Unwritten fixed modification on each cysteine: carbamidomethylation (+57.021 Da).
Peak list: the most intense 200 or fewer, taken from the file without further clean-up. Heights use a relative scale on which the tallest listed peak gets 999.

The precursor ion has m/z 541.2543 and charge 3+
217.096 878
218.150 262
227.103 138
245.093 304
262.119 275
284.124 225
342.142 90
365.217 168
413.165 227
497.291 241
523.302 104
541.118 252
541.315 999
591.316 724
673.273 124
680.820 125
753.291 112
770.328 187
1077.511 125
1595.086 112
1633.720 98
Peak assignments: 218.150 is y2, 365.217 is y3, 591.316 is y5, 1077.511 is y9, 680.820 is y12^2+, 262.119 is b2, 245.093 is b2-NH3, 342.142 is b3-NH3, 227.103 is internal PE, 284.124 is internal PGE, 413.165 is internal PGEE
Match: FNPGEEKNDPEFAK, probability 0.90
Modifications: none | Formula: C72H104N18O25 | Theoretical neutral mass: 1620.7420 Da | Matched intensity: 46% | Cleavages seen: 5 of 13 | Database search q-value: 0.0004 | Protein match: Phosphoglycerate kinase (pgk, B1XNQ1) | Position in protein: 123-136 | Stretches of unproven order: F1-N2, P3-E5, E6-D9, P10-E11, A13-K14

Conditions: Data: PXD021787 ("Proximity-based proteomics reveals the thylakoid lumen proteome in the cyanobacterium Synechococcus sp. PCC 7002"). The study's record names Synechococcus sp. and Picosynechococcus sp. PCC 7002. Sample details: strain: PCC 7002; material: cells; medium: A+ medium, 37 °C, continuous light; treatment: biotin-phenol 2.5 mM 30 min then H2O2 10 mM 1 min (APEX2 labelling); extract: streptavidin enrichment of biotinylated proteins, on-bead trypsin digest. Peptides were generated by digestion with trypsin. Acquisition instrument: Q Exactive HF-X. Fragment peaks have been charge-reduced to 1+ wherever their charge could be determined.